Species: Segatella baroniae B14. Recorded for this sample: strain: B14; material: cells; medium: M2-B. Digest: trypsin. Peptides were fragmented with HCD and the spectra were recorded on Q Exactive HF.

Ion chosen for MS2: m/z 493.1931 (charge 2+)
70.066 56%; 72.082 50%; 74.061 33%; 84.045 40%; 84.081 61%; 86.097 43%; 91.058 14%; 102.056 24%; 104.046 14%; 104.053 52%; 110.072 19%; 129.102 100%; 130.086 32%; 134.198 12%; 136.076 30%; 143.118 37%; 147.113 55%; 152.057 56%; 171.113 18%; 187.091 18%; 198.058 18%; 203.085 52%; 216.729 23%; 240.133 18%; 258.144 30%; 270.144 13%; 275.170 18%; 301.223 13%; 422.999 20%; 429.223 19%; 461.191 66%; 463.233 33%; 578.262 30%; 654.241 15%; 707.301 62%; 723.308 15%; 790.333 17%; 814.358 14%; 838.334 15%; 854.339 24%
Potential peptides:
#1 MM[Oxidation]EDGMQK (confidence 0.60)
#2 M[Oxidation]MEDGMQK (confidence 0.40)
Protein match: Uncharacterized protein (PBR_2581, D8DYT6); Position in protein: 18-25; Taxon: Segatella baroniae; Neutral mass: 984.372 Da
Peak assignments for the leading candidate: E-H2O immonium = 84.05 | K-NH3 immonium = 84.08 | E immonium = 102.06 | M immonium = 104.05 | y1-H2O = 129.10 | y1-NH3 = 130.09 | y1 = 147.11 | y2-NH3 = 258.14 | y2 = 275.17 | parent-CH4SO 2+ = 461.19 | y4 = 463.23 | y5 = 578.26 | y6 = 707.30 | y7 = 854.34